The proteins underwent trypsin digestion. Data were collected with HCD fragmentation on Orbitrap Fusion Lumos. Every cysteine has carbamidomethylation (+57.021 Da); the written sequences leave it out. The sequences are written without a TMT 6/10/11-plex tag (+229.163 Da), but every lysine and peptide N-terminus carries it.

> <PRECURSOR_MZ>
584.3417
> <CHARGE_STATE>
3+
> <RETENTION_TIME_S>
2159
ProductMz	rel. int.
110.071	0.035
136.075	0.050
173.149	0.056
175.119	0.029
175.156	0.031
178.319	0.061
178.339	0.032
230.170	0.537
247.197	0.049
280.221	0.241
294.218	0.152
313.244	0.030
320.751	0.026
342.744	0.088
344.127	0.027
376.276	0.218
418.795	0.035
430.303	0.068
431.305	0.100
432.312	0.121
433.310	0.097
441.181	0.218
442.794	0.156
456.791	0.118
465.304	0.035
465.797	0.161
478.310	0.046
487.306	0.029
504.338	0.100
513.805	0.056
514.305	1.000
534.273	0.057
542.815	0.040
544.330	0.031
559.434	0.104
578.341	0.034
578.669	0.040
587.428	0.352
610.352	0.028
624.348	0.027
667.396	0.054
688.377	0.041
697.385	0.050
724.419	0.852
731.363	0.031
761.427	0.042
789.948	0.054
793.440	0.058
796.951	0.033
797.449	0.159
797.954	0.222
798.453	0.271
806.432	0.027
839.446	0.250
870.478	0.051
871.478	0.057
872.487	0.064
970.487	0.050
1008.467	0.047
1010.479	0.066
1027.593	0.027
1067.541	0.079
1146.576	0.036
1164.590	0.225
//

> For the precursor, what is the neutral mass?
1750.003 Da. Working: subtract the proton mass 1.00728 from the m/z, then multiply by 3.

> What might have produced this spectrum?
- KPPMN[Deamidated]GYQK (99%)

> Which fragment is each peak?
136.075 -> imm. Y, 230.170 -> whole tag, 294.218 -> b1++, 342.744 -> b2++, 344.127 -> int. PMN[Deamidated], 376.276 -> y1, 441.181 -> int. PPMN[Deamidated], 456.791 -> b4++, 487.306 -> y2-NH3, 504.338 -> y2, 514.305 -> b5++, 534.273 -> y7++, 542.815 -> b6++, 559.434 -> a1, 578.341 -> precursor-H2O+++, 578.669 -> precursor-NH3+++, 587.428 -> b1, 624.348 -> b7++, 667.396 -> y3, 688.377 -> b8++, 724.419 -> y4, 839.446 -> y5, 970.487 -> y6, 1027.593 -> b5, 1067.541 -> y7, 1164.590 -> y8

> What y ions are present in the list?
y1, y2, y3, y4, y5, y6, y7 and y8.